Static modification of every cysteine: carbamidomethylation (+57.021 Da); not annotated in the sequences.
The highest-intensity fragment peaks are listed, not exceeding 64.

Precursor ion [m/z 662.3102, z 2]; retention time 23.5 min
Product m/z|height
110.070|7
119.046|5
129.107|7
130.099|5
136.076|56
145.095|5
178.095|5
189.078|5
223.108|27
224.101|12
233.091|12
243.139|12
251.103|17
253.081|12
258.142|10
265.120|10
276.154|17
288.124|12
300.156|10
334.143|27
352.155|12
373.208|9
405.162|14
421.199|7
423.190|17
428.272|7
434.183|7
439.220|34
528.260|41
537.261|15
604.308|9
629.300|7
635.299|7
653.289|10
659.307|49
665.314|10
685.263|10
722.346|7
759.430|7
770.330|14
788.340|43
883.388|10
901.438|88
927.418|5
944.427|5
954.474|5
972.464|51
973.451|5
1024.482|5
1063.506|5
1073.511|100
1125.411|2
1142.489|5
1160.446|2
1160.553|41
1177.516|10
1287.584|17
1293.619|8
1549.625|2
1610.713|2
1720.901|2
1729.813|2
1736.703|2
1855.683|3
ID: YSTALEGYYEK
Reliability: almost certain
Modified residues: none
Precursor error: +2.1 ppm
Backbone bonds with an ion: 10 of 10
Precursor neutral mass: 1322.606 Da
Residues whose order the peaks leave open: none
Assignments:
immonium Y: 136.076
a2: 223.108
b2-H2O: 233.091
b2: 251.103
y2-H2O: 258.142
y2: 276.154
int. LEG: 300.156
b3-H2O: 334.143
b3: 352.155
int. STAL: 373.208
b4: 423.190
y3: 439.220
y9-H2O++: 528.260
y9++: 537.261
y5: 659.307
b6: 665.314
b7: 722.346
y6-H2O: 770.330
y6: 788.340
y7: 901.438
y8-H2O: 954.474
y8: 972.464
y9: 1073.511
y10: 1160.553
b10: 1177.516

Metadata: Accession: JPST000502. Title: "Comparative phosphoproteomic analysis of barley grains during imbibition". Sample details: organism: Hordeum vulgare; strain: Golden Promise; material: embryo; extract: phosphopeptide enrichment (HAMMOC, titania). The enzyme used for digestion was trypsin. MS instrument: TripleTOF 5600.